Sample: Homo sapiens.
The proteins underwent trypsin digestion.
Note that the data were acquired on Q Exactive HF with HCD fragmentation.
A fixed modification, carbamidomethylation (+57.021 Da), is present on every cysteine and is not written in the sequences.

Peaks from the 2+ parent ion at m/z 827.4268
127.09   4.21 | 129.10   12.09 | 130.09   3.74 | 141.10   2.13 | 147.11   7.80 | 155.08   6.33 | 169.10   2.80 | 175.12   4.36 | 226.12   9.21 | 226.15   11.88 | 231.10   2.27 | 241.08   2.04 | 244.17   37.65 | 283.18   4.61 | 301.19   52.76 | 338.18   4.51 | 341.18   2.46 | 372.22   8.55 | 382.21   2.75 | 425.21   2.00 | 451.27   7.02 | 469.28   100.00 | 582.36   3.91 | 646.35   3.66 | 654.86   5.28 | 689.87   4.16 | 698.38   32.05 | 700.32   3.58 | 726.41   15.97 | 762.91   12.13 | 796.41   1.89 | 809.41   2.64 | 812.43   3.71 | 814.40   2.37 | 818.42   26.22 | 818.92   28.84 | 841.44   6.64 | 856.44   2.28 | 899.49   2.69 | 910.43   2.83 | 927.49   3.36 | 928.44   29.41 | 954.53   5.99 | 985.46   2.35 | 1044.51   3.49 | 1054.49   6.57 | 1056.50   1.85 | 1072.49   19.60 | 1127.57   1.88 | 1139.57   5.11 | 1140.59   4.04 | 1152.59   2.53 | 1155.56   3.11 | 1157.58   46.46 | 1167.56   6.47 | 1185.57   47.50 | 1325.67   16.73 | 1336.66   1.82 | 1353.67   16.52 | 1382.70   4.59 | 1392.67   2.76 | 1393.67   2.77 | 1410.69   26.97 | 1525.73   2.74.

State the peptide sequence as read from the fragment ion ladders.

At charge 2+, a precursor m/z of 827.4268 gives a neutral mass of 1652.839 Da.

Start at 19.018 (water plus a proton) and follow the y series from the C-terminus:
y1 147.11: +128.09 = K
y2 244.17: +97.06 = P
y3 301.19: +57.02 = G
y4 372.22: +71.03 = A
y5 469.28: +97.06 = P
y6 582.36: +113.08 = L/I
y8 726.41: +144.05 = a gap that could be G + S
y9 841.44: +115.03 = tentatively D
y10 954.53: +113.09 = L/I
Going from the last y ion to the whole peptide (MH+): 699.32 = a stretch that the mass alone does not identify

Beginning at a proton (1.007), read the b ions from the N-terminus:
b? 700.32: +699.31 = a stretch that the mass alone does not identify
b? 928.44: +228.12 = a gap that could be D + L/I, or E + V
b? 985.46: +57.02 = G
b? 1072.49: +87.03 = S
b? 1185.57: +113.08 = L/I
b? 1353.67: +168.10 = a gap that could be A + P
b? 1410.69: +57.02 = G
Taking water and the last b ion from MH+ leaves 225.15 = a gap that could be K + P

These steps get as far as <gap 699.31>L<gap 115.03>GSLPAGPK, leaving the gaps open. L = Leu or Ile.

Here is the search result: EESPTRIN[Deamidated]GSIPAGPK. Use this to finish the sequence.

699.31 = EESPTR (calculated 699.319)
115.03 = N[Deamidated] (calculated 115.027)
The whole peptide comes to 1652.837 Da, against 1652.839 measured.

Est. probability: 0.99
Fragment annotation: 469.28: y5+ | 301.19: y3+ | 1185.57: b11+ | 1157.58: a11+ | 244.17: y2+ | 698.38: y14++ | 928.44: b8+ | 818.92: parent-NH3++ | 1410.69: b14+ | 818.42: parent-H2O++ | 1072.49: b10+ | 1325.67: a13+ | 1353.67: b13+ | 726.41: y8+ | 762.91: y15++ | 129.10: y1-H2O+ | 226.15: y2-H2O+ | 226.12: internal PAG | 372.22: y4+ | 147.11: y1+ | 841.44: y9+ | 1054.49: b10-H2O+ | 1167.56: b11-H2O+ | 155.08: internal GP | 954.53: y10+ | 654.86: y13++ | 283.18: y3-H2O+ | 1382.70: a14+ | 127.09: internal GP-CO | 689.87: y14-NH3++ | 582.36: y6+ | 130.09: y1-NH3+ | 646.35: y13-NH3++ | 700.32: b6+ | 910.43: b8-H2O+ | 169.10: internal PA | 1393.67: b14-H2O+ isotope | 1392.67: b14-H2O+ | 985.46: b9+ | 231.10: a2+ | 141.10: internal PA-CO | 241.08: b2-H2O+